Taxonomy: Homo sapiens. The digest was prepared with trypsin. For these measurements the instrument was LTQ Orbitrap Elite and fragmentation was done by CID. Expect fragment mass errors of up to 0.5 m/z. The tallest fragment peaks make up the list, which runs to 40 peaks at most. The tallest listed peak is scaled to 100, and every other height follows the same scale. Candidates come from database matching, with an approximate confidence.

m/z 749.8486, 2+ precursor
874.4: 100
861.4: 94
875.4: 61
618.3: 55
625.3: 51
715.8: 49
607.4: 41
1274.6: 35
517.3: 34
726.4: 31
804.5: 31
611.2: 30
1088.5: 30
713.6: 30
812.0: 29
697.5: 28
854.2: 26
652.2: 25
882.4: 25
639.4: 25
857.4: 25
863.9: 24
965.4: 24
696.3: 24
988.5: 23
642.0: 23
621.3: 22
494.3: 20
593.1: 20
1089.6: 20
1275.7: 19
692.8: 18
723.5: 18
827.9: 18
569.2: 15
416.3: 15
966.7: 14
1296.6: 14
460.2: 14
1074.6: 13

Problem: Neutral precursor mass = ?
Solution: The m/z less the proton mass (1.00728), all multiplied by 2, is 1497.683 Da.

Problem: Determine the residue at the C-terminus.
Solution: K (lysine).

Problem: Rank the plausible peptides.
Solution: HSWTIPEDGNSQK
Confidence: 99%

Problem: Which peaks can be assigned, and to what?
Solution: 494.3 is b4-H2O or y9++, 569.2 is b10++, 607.4 is b5-H2O, 625.3 is b5, 857.4 is y8-NH3, 874.4 is y8, 875.4 is y8 13C, 966.7 is b8, 1088.5 is y10, 1089.6 is y10 13C, 1274.6 is y11, 1275.7 is y11 13C

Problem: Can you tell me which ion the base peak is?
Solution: The peak at m/z 874.4 is y8: the last 8 residues (PEDGNSQK), charge 1+.

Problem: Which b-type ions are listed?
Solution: b5, b8 and b10.